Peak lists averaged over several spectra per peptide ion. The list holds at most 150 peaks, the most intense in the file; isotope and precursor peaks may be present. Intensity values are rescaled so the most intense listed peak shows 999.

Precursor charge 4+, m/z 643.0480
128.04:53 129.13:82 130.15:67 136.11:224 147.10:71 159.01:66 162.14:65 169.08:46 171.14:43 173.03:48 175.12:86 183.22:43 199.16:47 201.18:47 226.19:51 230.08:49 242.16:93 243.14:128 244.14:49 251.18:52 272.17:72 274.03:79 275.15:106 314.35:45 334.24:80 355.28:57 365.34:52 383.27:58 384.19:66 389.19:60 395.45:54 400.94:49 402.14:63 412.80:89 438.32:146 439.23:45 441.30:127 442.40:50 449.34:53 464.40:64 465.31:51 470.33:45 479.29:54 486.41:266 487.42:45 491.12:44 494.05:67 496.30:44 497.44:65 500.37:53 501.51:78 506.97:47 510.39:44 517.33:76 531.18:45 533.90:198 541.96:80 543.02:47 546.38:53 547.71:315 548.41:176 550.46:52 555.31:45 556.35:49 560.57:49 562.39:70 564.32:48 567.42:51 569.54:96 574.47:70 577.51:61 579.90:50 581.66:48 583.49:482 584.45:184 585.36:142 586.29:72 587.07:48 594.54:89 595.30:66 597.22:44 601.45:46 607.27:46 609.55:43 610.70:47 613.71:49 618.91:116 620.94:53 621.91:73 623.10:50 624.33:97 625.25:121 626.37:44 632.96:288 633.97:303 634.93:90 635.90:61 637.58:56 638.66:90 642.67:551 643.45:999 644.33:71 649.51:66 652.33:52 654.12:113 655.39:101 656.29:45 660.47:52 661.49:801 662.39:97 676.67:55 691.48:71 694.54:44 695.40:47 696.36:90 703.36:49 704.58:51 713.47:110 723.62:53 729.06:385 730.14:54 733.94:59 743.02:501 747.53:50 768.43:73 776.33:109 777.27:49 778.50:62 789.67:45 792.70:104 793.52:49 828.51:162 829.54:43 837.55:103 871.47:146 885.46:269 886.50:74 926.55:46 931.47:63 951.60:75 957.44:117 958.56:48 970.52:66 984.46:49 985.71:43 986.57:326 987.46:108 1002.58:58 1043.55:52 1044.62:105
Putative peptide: RDSTSSGHEHAVGYVTGDQFYGAK
Probability correct: 0.99
Formula: C110H161N33O39
Theoretical neutral mass: 2568.1629 Da
Share of listed intensity explained: 33%
Cleavages seen: 15 of 23
Explained peaks:
ion	m/z
y1-H2O or a1	129.13
immonium Y	136.11
y1	147.10
b2	272.17
y3	275.15
y4	438.32
y4 M+1	439.23
y9^2+	494.05
b10^2+	547.71
b11^2+	583.49
y5	585.36
y5 M+1	586.29
b12^2+	632.96
prec-H2O^4+	638.66
b13^2+	661.49
y6	713.47
b14^2+	743.02
b15^2+	792.70
y7	828.51
y7 M+1	829.54
y16^2+ or b17^2+	871.47
y8	885.46
y8 M+1	886.50
b9	957.44
b9 M+1	958.56
y9	986.57
y9 M+1	987.46

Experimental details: This one is from Zea mays. Fragmentation was carried out by HCD. Fragment masses are of low resolution, good to about 0.5 m/z.